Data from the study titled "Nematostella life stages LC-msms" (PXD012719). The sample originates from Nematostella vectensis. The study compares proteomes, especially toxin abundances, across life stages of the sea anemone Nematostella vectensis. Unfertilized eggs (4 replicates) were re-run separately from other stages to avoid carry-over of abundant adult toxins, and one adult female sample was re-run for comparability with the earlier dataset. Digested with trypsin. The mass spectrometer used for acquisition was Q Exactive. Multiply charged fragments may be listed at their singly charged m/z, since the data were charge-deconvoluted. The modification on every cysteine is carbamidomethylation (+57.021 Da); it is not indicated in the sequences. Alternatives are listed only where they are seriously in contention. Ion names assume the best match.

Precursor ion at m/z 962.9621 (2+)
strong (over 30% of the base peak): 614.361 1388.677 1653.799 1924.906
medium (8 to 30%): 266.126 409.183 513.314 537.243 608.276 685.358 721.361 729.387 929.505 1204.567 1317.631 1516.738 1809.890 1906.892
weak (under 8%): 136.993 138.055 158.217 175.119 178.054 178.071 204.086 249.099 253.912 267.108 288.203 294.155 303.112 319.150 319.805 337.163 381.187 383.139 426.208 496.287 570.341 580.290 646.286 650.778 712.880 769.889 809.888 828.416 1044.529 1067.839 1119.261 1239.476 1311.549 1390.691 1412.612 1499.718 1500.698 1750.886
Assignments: prec at 1924.906 | y6 at 614.361 | y13 at 1388.677 | y15 at 1653.799 | y11 at 1204.567 | b5 at 537.243 | y9 at 929.505 | b4 at 409.183 | y14 at 1516.738 | y5 at 513.314 | b6 at 608.276 | y12 at 1317.631 | HQ internal at 266.126 | y17 at 1809.890 | y7 at 729.387 | b7 at 721.361 | y1 at 175.119 | y10 at 1044.529 | a4 at 381.187 | y14-NH3 at 1499.718 | b12 at 1311.549 | y5-NH3 at 496.287 | HQA internal at 337.163 | b13 at 1412.612 | GVH internal at 294.155 | y2 at 288.203
Rank 1: DGVHQALCDSIDTPGALR
Probability correct: 99%
Not ruled out: none found
Modified residues: only the fixed ones
Precursor mass error: -0.6 ppm
From protein: Cysteine--tRNA ligase, cytoplasmic (NEMVEDRAFT_v1g159064, A7RID2)
Residues: 484-501
Protein's organism: Nematostella vectensis
Stretches of unproven order: G2-V3, S10-I11, P14-A16